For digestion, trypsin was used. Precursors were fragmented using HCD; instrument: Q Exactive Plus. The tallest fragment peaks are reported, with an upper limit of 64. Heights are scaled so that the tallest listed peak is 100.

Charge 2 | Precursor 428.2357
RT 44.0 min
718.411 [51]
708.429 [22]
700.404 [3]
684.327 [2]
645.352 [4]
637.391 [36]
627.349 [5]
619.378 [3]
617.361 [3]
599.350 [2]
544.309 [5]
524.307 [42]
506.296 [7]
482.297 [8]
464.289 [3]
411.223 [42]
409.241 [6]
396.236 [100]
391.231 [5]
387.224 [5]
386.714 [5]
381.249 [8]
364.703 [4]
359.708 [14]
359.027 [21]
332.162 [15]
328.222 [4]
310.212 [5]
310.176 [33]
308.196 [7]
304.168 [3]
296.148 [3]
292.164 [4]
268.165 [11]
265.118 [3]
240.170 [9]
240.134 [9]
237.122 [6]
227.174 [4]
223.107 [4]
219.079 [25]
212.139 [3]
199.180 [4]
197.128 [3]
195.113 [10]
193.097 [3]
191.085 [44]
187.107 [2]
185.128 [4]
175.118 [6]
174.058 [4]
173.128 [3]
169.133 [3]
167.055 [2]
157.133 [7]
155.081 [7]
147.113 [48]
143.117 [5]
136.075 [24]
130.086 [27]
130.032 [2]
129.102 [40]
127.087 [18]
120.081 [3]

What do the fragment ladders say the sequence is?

A precursor at m/z 428.2357 with charge 2+ means a neutral mass of 854.457 Da.

y-ion ladder, read starting at the C-terminus, from H2O plus a proton (19.018):
y1 147.113: +128.095 = K
y2 310.176: +163.063 = Y
y3 411.223: +101.047 = T
y4 524.307: +113.084 = L/I
y5 637.391: +113.084 = L/I
y6 708.429: +71.038 = A
Remainder from the last y ion to MH+: 147.04 = M(+15.99)

For the b series, read from the N-terminus and start from a proton (1.007):
b2 219.079: +218.072 = a gap (could be A + M(+15.99), or M + S, in either order)
b3 332.162: +113.083 = L/I

The match is M[+15.9949]ALLTYK (calculated mass 854.457 Da). Caveat: nothing in these steps tells L from I.

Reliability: 99%
Fragment annotation:
129.102	y(1)-18
130.086	y(1)-17
136.075	imm. Y
147.113	y(1)
155.081	b(2)-64
157.133	int(AL-28)
185.128	int(AL)
191.085	a(2)
199.180	int(LL-28)
219.079	b(2)
227.174	int(LL)
237.122	int(TY-28)
265.118	int(TY)
268.165	b(3)-64
292.164	y(2)-18
304.168	a(3)
310.176	y(2)
310.212	int(LLT-18)
328.222	int(LLT)
332.162	b(3)
381.249	b(4)-64
396.236	precursor-64^2+
411.223	y(3)
482.297	b(5)-64
506.296	y(4)-18
524.307	y(4)
619.378	y(5)-18
637.391	y(5)
708.429	y(6)